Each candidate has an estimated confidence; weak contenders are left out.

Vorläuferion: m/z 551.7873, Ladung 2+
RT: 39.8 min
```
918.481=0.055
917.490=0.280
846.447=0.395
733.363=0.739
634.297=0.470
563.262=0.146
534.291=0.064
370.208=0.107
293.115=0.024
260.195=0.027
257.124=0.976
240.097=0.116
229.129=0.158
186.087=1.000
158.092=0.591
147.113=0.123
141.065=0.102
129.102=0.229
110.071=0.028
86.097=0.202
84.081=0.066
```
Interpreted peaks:
* 147.113 = y1 +K
* 563.262 = y4 +C[Carbamidomethyl]QQ
* 634.297 = y5 +A
* 733.363 = y6 +V
* 846.447 = y7 +I
* 917.490 = y8 +A
* 186.087 = b2 +NA
* 257.124 = b3 +A
* 370.208 = b4 +I
* 129.102 = y1-H2O
* 240.097 = b3-NH3
* 158.092 = a2
* 229.129 = a3
* 84.081 = K-NH3 immonium
* 86.097 = L/I immonium
Rank 1: NAAIVAC[Carbamidomethyl]QQK
Reliability: 0.99
Could also be: none close
Mods: carbamidomethylation on C7
Elemental formula: C45H79N15O15S
Mass error: -0.0 ppm
Bonds covered: 6 of 9
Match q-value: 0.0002
From protein: RNA polymerase sigma factor RpoD (rpoD, Q88QU7)
Precursor neutral mass: 1101.560 Da

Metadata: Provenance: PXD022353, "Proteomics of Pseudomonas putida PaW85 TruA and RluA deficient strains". Taxonomy: Pseudomonas putida KT2440. Recorded for this sample: strain: PaW85 (KT2440 isogenic); material: whole cells; genotype: wild type; medium: M9 glucose + casamino acids; time: mid-log phase. The enzyme used for digestion was trypsin. MS used: LTQ Orbitrap XL.